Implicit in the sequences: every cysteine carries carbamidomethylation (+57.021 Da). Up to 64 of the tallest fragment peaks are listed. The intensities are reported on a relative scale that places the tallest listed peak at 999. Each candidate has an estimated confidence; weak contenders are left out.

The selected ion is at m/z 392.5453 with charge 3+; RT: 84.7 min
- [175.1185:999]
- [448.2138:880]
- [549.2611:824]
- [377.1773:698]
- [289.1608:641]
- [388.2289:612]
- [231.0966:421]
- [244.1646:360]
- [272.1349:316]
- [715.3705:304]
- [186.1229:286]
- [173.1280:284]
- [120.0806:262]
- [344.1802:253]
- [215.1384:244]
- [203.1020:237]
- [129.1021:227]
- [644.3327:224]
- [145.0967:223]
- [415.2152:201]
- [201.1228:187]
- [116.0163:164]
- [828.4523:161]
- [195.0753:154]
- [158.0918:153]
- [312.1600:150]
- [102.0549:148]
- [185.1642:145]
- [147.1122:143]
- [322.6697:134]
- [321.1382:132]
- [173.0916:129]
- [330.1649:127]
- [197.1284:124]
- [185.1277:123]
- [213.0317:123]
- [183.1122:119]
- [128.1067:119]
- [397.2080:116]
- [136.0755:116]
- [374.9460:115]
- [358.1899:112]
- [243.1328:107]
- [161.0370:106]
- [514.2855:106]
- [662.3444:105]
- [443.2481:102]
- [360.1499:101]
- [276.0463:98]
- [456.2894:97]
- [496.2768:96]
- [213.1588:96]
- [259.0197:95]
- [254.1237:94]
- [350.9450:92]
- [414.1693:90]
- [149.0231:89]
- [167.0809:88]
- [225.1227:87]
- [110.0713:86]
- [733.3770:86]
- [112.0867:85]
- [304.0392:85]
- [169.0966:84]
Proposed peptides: {"VTELALTASDR": 0.99}
Mods: none
Formula: C49H86N14O19
Theoretical neutral mass: 1174.6194 Da
Mass error: -4.5 ppm
Bond coverage: 8 of 10
Organism: Homo sapiens
Observed mass: 1174.614 Da
Residues the ladder does not order: V1-T2, S9-D10
Annotation:
102.0549 → Imm-E
112.0867 → Imm-R-NH3
145.0967 → int. TA-CO
158.0918 → y1-NH3
173.0916 → int. TA
173.1280 → a2
175.1185 → y1
183.1122 → b2-H2O
185.1277 → int. LA
197.1284 → int. LT-H2O
201.1228 → b2
203.1020 → int. TE-CO
215.1384 → int. LT
225.1227 → int. EL-H2O
231.0966 → int. TE
243.1328 → int. EL
272.1349 → y2-H2O
322.6697 → y6-H2O 2+
330.1649 → b3
344.1802 → int. TEL
358.1899 → y7-H2O 2+
360.1499 → y3-NH3
377.1773 → y3
415.2152 → int. TELA
443.2481 → b4
448.2138 → y4
496.2768 → b5-H2O
514.2855 → b5
549.2611 → y5
644.3327 → y6-H2O
662.3444 → y6
715.3705 → y7-H2O
733.3770 → y7
828.4523 → y8-H2O

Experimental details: Derived from Homo sapiens. Sample conditions: material: colorectal tissue, microdissected cells (FFPE); clinical group: cancer. The protease here was trypsin. The method of fragmentation was HCD.